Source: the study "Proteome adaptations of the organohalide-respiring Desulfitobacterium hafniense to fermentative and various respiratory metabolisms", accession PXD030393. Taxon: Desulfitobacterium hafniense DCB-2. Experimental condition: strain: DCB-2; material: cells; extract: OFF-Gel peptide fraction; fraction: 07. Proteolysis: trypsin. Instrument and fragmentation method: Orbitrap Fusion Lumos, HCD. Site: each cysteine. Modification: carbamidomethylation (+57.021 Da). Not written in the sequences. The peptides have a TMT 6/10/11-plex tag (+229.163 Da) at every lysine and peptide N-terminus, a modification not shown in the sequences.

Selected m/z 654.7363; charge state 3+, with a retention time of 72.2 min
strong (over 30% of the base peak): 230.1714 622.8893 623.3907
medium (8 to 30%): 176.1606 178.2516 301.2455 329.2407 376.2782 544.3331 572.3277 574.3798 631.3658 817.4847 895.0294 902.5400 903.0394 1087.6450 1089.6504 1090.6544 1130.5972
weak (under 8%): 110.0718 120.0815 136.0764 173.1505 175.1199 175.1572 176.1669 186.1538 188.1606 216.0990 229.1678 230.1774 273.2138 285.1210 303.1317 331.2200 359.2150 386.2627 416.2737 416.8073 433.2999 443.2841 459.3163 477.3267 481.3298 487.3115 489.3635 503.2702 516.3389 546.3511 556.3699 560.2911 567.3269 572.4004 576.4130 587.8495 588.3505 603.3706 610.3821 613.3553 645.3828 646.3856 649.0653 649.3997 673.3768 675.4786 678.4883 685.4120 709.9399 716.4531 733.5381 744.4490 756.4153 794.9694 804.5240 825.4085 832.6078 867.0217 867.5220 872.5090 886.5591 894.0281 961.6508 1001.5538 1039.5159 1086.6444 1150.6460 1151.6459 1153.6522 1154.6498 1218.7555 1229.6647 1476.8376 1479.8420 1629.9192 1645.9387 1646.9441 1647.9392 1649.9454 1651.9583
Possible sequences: {"VSQSIQEEVKK": "99%"}
Cleavages seen: 10 of 10; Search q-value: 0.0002; Precursor neutral mass: 1961.187 Da; Order taken from the database: none
Annotation: 230.1714 [cleaved tag], 285.1210 [int SQS-H2O], 301.2455 [a1], 303.1317 [int SQS], 329.2407 [b1], 376.2782 [y1], 416.2737 [b2], 416.8073 [y3²⁺], 481.3298 [y4²⁺], 516.3389 [a3], 544.3331 [b3], 603.3706 [a4], 613.3553 [b4-H2O], 631.3658 [b4], 649.0653 [prec-NH3³⁺], 649.3997 [prec-NH3³⁺+i], 709.9399 [y8²⁺], 716.4531 [a5], 733.5381 [y2], 744.4490 [b5], 817.4847 [y10²⁺], 832.6078 [y3], 872.5090 [b6], 961.6508 [y4], 1001.5538 [b7], 1130.5972 [b8], 1218.7555 [y6], 1229.6647 [b9]